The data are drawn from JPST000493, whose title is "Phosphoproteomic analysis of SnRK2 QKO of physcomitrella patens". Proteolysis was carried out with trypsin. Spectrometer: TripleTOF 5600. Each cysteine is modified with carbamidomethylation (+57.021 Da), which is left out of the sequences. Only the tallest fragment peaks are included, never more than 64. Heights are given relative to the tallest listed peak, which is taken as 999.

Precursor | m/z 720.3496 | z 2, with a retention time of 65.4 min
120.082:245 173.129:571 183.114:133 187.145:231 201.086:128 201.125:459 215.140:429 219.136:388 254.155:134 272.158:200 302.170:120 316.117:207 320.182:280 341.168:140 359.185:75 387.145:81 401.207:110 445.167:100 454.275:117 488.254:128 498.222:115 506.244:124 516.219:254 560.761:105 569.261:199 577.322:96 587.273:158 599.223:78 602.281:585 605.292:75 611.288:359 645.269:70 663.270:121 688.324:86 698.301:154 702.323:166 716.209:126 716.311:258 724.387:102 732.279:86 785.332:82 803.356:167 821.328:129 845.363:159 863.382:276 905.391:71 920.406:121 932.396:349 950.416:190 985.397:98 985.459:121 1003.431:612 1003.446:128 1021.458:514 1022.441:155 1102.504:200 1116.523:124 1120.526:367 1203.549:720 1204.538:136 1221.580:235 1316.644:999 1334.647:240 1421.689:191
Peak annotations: F immonium (120.082), a2 (173.129), b2-18 (183.114), internal-TL-28 (187.145), b2 (201.125), internal-TL (215.140), y2 (219.136), b3-18 (254.155), b3 (272.158), y3-18 (302.170), internal-AED (316.117), y3 (320.182), b4 (401.207), b5-18 (498.222), b6-18 (569.261), y6 (577.322), b6 (587.273), a7 (688.324), b7-18 (698.301), b7 (716.311), y7 (724.387), b8-18 (845.363), b8 (863.382), b9-18 (932.396), b9 (950.416), b10-18 (1003.431), b10 (1021.458), b11-18 (1102.504), b11 (1120.526), b12-18 (1203.549), b12 (1221.580), b13-18 (1316.644), b13 (1334.647)
Hits:
  TVAEDAEFSAVTLS - very high
Chemical formula: C62H98N14O25 | Calculated monoisotopic mass: 1438.6828 Da | Precursor error: +1.3 ppm | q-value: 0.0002 | Order taken from the database: T1-V2, D5-A6